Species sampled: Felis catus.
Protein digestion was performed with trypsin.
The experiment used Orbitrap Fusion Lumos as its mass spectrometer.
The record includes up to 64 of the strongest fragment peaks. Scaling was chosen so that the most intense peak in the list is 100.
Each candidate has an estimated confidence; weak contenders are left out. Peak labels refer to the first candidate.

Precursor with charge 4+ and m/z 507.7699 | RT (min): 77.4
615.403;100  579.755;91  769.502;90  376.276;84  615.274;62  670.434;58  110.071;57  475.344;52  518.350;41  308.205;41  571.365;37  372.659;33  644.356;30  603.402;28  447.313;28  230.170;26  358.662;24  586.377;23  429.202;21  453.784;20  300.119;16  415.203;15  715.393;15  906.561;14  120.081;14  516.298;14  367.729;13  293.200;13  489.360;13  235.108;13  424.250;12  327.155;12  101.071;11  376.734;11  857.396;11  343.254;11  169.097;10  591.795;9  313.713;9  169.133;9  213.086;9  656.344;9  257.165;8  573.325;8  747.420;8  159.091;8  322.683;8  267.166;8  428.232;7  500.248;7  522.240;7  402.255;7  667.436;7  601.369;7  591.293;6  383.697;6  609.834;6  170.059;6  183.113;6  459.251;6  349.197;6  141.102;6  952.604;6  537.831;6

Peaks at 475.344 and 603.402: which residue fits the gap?
Subtraction gives 128.058, which matches the residue mass of glutamine (Q) (128.059).

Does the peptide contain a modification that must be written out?
Yes, it bears a TMT 6/10/11-plex tag on the N-terminus, carbamidomethylation on C3, carbamidomethylation on C4 and a TMT 6/10/11-plex tag on K13.

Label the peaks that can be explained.
y1 +K(+229.16) (376.276); y2 +V (475.344); y3 +Q (603.402); b2 +(+229.16)-GH (424.250); b4++ +C(+57.02)C(+57.02) (372.659); b5 +L (857.396); b5++ (429.202); b6++ +W (522.240); b7++ +D (579.755); b8++ +A (615.274); y3-NH3 (586.377); immonium Q (101.071); immonium H (110.071); immonium W (159.091); cleaved tag (230.170)

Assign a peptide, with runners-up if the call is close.
(+229.16)-GHC(+57.02)C(+57.02)LWDAPVQVK(+229.16)
P(correct): 0.99

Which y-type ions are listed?
y1, y2 and y3.